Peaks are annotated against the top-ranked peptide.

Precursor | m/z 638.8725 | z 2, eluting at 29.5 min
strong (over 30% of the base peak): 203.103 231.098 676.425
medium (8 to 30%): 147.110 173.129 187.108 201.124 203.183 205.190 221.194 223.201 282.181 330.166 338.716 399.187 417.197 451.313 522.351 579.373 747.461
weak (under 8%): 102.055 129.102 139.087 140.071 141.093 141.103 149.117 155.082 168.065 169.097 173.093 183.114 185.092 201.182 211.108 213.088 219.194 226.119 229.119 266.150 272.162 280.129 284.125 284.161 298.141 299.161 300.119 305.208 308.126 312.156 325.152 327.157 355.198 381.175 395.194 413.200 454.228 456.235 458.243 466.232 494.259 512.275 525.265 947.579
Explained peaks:
  451.313 y1+ +K[iTRAQ8plex]
  522.351 y2+ +A
  579.373 y3+ +G
  676.425 y4+ +P
  747.461 y5+ +A
  947.579 y7+ +SI
  231.098 b2+ +TE
  330.166 b3+ +V
  417.197 b4+ +S
  213.088 b2-H2O+
  312.156 b3-H2O+
  399.187 b4-H2O+
  512.275 b5-H2O+
  203.103 a2+
  141.103 int AP-CO
  155.082 int PG
  169.097 int AP
  173.129 int SI-CO
  183.114 int SI-H2O
  187.108 int VS
  201.124 int SI
  211.108 int EV-H2O
  226.119 int APG
  229.119 int EV
  282.181 int IAP
  102.055 imm(E)
Peptide call: TEVSIAPGAK[iTRAQ8plex]
Probability: 99%
Calculated monoisotopic mass: 1275.7341 Da; Precursor error: -2.9 ppm; Matched intensity: 68%; Bonds covered: 8 of 9; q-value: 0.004

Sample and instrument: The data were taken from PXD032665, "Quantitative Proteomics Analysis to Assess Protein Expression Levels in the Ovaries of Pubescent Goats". The sample was prepared from Capra hircus. Digestion: trypsin. MS used: Q Exactive HF.